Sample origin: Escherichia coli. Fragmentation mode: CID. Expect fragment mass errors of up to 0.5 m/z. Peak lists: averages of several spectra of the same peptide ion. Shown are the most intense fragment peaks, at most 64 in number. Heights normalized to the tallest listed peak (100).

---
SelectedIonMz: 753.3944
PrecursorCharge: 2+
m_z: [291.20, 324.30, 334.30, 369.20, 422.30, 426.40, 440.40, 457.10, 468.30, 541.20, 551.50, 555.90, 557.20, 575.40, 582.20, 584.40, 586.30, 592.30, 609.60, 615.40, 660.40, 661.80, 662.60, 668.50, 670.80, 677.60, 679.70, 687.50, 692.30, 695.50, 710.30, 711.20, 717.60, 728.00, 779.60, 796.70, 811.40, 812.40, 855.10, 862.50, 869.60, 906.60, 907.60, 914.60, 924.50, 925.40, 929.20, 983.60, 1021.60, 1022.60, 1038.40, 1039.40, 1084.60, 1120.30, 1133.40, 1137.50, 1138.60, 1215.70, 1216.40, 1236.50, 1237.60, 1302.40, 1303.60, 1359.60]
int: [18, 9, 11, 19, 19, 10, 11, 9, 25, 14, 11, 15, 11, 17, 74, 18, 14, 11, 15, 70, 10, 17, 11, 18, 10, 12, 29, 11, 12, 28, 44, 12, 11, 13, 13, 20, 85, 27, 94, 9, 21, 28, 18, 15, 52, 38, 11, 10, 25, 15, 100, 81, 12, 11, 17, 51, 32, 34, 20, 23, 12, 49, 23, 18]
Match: GIVVVNLTQC(+57.02)MSGK
Probability: 0.99
Modifications: carbamidomethylation on C10
Calculated monoisotopic mass: 1504.7742 Da
Cleavages seen: 10 of 13
Labelled peaks:
1038.40,y9
811.40,y7
1039.40,y9 13C
582.20,y5 or b6
924.50,y8 or b9
1137.50,y10
1302.40,b12
710.30,y6
1215.70,b11
1138.60,y10 13C
906.60,b9-H2O
695.50,b7
812.40,y7 13C
468.30,b5
1236.50,y11
1303.60,b12 13C
422.30,y4
369.20,b4
291.20,y3
668.50,y12²⁺
1359.60,b13
907.60,b9-H2O 13C
692.30,y6-H2O
711.20,y6 13C
1084.60,b10
1237.60,y11 13C
440.40,a5